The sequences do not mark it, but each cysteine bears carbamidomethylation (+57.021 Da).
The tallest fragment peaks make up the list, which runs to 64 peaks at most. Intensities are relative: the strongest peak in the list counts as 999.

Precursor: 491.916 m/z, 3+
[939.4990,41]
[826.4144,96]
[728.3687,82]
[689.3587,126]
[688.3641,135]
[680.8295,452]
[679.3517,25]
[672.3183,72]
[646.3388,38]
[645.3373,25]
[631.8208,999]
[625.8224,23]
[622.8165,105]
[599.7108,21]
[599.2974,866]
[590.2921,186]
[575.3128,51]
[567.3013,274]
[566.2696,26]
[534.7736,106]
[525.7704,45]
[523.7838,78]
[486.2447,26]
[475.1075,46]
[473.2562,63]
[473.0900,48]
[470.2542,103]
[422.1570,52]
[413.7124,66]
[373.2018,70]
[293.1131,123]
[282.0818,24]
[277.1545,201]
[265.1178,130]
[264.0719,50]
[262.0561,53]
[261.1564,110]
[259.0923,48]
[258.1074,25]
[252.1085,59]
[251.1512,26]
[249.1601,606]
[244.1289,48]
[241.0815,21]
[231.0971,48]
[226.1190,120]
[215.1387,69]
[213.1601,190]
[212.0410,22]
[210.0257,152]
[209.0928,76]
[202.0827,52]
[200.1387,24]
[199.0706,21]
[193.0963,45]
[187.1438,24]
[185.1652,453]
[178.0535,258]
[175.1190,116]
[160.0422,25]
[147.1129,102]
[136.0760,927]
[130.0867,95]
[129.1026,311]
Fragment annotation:
- 147.1129: y1
- 261.1564: y2
- 575.3128: y5
- 689.3587: y6
- 826.4144: y7
- 413.7124: y7^2+
- 939.4990: y8
- 470.2542: y8^2+
- 534.7736: y9^2+
- 599.2974: y10^2+
- 680.8295: y11^2+
- 277.1545: b2
- 129.1026: y1-18
- 130.0867: y1-17
- 244.1289: y2-17
- 525.7704: y9-18^2+
- 590.2921: y10-18^2+
- 249.1601: a2
- 486.2447: prec-17^3+
- 202.0827: internal NS
- 231.0971: internal EE-28
- 241.0815: internal EE-18
- 251.1512: internal IH
- 252.1085: internal HN
- 259.0923: internal EE
- 265.1178: internal YE-28
- 293.1131: internal YE
- 422.1570: internal YEE
- 136.0760: immonium Y
Top hit: LYEEIHNSNLNK (very strong, 99%)
Modified residues: none
Chemical formula: C64H100N18O22
Theoretical neutral mass: 1472.7260 Da
Share of listed intensity explained: 57%
Bonds covered: 9 of 11
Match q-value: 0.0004
Order not fixed by the main ion series: S8-L10

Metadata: The sample derives from Dictyostelium discoideum. Anti-FOS antibody bead immunoprecipitation from CHAPS lysate, elution with methylfucoside in urea, reduction, alkylation, LysC/trypsin digestion, C18 cleanup; nanoLC 75 min gradient, Q Exactive Plus, stepped HCD, top 20. Sample conditions: strain: AX3; genotype: wild type; treatment: immunoprecipitation with anti-O-Ser-fucose antibody; extract: anti-FOS immunoprecipitate. Protein cleavage by trypsin. Recorded with HCD fragmentation (instrument: Q Exactive Plus).